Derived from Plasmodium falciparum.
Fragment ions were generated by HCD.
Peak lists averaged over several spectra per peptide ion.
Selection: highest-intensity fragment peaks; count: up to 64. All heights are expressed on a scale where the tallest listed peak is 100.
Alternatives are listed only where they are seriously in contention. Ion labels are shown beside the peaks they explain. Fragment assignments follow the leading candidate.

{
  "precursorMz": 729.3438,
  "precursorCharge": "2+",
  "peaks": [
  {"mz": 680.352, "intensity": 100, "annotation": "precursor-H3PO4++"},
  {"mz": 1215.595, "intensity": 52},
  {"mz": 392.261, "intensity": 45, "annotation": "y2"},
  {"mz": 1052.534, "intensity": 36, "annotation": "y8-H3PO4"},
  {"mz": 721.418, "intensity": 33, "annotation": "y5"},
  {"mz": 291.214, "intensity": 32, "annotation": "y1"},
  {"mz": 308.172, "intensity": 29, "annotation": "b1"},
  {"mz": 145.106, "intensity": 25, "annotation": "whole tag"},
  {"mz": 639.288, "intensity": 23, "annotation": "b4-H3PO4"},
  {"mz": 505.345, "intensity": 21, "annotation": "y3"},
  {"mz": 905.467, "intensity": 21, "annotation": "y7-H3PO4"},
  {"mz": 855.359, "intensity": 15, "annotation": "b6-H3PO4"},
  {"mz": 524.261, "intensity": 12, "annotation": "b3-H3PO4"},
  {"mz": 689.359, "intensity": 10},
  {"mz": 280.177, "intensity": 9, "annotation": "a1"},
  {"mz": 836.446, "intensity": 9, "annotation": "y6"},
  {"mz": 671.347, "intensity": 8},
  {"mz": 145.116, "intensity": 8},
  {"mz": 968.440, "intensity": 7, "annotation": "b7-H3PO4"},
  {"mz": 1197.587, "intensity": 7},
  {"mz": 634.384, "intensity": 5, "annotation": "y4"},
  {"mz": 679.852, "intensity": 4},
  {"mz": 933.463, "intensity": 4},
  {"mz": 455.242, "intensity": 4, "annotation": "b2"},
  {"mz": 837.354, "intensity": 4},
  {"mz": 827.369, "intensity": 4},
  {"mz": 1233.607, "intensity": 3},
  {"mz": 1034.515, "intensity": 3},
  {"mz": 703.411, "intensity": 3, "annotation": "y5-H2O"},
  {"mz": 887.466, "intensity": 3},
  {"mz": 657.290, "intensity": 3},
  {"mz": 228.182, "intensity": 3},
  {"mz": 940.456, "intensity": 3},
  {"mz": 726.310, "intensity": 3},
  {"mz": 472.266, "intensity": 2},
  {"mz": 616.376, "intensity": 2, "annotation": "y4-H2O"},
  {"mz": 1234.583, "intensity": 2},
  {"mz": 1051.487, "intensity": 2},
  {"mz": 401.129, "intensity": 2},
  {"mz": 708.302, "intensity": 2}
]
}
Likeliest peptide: (itraq4)-YFS(ph)DSEITK(itraq4) (99%)
PTMs: an iTRAQ 4-plex tag on the N-terminus, phosphorylation on S3 and an iTRAQ 4-plex tag on K9; Backbone bonds with an ion: 8 of 8; Protein match: Protein PFC0760c (PFC0760c, O77384); Species: Plasmodium falciparum